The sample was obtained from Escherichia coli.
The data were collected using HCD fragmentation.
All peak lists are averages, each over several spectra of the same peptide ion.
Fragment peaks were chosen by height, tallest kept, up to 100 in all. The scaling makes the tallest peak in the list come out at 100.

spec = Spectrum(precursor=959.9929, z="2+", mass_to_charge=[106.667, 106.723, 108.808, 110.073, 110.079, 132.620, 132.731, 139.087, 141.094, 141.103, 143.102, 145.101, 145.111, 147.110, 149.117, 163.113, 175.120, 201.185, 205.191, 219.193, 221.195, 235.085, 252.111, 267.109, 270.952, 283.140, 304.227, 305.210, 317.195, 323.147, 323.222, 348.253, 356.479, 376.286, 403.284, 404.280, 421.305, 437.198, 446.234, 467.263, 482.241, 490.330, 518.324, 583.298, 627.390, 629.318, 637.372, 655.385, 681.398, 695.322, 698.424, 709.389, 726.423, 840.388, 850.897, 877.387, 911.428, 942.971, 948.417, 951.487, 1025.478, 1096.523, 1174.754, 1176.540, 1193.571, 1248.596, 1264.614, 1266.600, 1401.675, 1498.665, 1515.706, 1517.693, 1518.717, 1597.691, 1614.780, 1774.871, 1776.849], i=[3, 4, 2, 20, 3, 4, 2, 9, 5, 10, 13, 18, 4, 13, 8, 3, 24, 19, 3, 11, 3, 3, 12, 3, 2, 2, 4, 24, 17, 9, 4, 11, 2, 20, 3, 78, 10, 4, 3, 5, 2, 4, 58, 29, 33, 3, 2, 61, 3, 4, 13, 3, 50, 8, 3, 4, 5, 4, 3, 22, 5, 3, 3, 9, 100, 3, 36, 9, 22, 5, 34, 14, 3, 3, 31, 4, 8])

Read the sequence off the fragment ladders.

The precursor is at m/z 959.9929, its charge is 2+, and its neutral mass is 1917.971 Da.

y series read C-terminus first; origin at water plus a proton (19.018):
y1 175.120: +156.102 = R
y3 317.195: +142.075 = possibly A + A
y4 446.234: +129.039 = E
y5 583.298: +137.064 = H
y7 840.388: +257.090 = possibly E + Q
y8 911.428: +71.040 = A
y9 1025.478: +114.050 = N
y10 1096.523: +71.045 = A
y11 1193.571: +97.048 = P
y12 1264.614: +71.043 = A
y13 1401.675: +137.061 = H
y14 1515.706: +114.031 = N
Last y ion to whole peptide (MH+): 403.27 = V with the terminal +304.21

b fragments, read from the N-terminus, starting with one proton (1.007):
b1 404.280: +403.273 = V with the terminal +304.21
b2 518.324: +114.044 = N
b3 655.385: +137.061 = H
b4 726.423: +71.038 = A

These singly charged ions give only part of the sequence: [iTRAQ8plex]-VNHAPANA[gap 257.090]HE[gap 142.075]R.

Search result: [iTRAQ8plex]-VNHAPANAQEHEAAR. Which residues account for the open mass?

- QE: calculated 257.101, observed 257.090
- AA: calculated 142.074, observed 142.075
Whole peptide: calculated 1917.971 Da, measured 1917.971.

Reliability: high, 99%
Annotated peaks: 1193.571 is y11 | 404.280 is b1 | 655.385 is b3 | 518.324 is b2 | 726.423 is b4 | 1264.614 is y12 | 1515.706 is y14 | 627.390 is a3 | 583.298 is y5 | 175.120 is y1 | 305.210 is whole tag | 951.487 is parent-NH3(2+) | 1401.675 is y13 | 376.286 is a1 | 110.073 is imm. H | 317.195 is y3 | 698.424 is a4 | 252.111 is internal NH | 323.147 is internal NHA | 1176.540 is y11-NH3 | 840.388 is y7 | 1025.478 is y9 | 1498.665 is y14-NH3 | 911.428 is y8 | 490.330 is a2 | 695.322 is y6-NH3 | 1096.523 is y10 | 267.109 is internal EH | 446.234 is y4 | 709.389 is b4-NH3 | 637.372 is b3-H2O | 283.140 is internal PAN | 482.241 is internal PANAQ